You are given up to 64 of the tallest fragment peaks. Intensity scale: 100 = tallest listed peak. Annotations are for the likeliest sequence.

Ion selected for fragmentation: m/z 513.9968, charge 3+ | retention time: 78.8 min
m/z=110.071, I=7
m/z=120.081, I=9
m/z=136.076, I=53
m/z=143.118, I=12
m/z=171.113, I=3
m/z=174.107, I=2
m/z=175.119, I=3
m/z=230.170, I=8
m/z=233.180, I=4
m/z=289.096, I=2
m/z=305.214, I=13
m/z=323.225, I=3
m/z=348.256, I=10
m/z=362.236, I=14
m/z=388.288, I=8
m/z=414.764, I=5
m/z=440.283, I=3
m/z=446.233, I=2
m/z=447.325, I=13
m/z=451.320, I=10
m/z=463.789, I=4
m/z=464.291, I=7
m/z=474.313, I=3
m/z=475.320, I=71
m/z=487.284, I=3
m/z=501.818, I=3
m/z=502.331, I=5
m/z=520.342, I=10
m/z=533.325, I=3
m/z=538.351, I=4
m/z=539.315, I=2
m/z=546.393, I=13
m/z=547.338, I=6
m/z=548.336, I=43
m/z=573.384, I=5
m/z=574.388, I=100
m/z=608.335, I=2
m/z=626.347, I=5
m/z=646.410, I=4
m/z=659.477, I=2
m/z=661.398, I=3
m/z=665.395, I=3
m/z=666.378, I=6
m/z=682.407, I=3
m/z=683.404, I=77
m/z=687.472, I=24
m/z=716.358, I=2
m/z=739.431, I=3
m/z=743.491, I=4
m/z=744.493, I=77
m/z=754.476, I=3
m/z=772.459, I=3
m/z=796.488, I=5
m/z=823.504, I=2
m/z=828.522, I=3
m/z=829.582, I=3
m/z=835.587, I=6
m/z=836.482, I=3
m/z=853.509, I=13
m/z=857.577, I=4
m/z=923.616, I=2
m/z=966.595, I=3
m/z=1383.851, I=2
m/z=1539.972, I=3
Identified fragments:
| m/z | ion |
|---|---|
| 451.320 | y1+ +K[+304.2071] |
| 520.342 | y2+ +S[-18.0106] |
| 683.404 | y3+ +Y |
| 796.488 | y4+ +I |
| 853.509 | y5+ +G |
| 966.595 | y6+ +L |
| 362.236 | b1+ +[+304.2071]-G |
| 475.320 | b2+ +L |
| 574.388 | b3+ +V |
| 687.472 | b4+ +L |
| 744.493 | b5+ +G |
| 857.577 | b6+ +I |
| 502.331 | y2-H2O+ |
| 665.395 | y3-H2O+ |
| 666.378 | y3-NH3+ |
| 836.482 | y5-NH3+ |
| 447.325 | a2+ |
| 546.393 | a3+ |
| 659.477 | a4+ |
| 829.582 | a6+ |
| 1539.972 | precursor+ |
| 143.118 | internal LG-CO |
| 171.113 | internal LG |
| 136.076 | imm(Y) |
| 305.214 | cleaved tag |
Potential peptides:
#1 [+304.2071]-GLVLGIYS[-18.0106]K[+304.2071] (prob. 0.85)
PTMs: a TMTpro tag on the N-terminus, dehydration on S8 and a TMTpro tag on K9
Molecular formula: C61[13C]14H124N12[15N]4O17
Calculated monoisotopic mass: 1538.9681 Da
Error: +0.3 ppm
Intensity explained: 73%
Bonds covered: 8 of 8
Measured neutral mass: 1538.969 Da
Stretches of unproven order: none

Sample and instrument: The specimen is from Rattus norvegicus. Experimental condition: material: hippocampus; time: young adult (8 weeks old at start); tmt mix: ethanol gavage and water gavage rats; fraction: 24. Digest: trypsin. The instrument used was Q Exactive HF.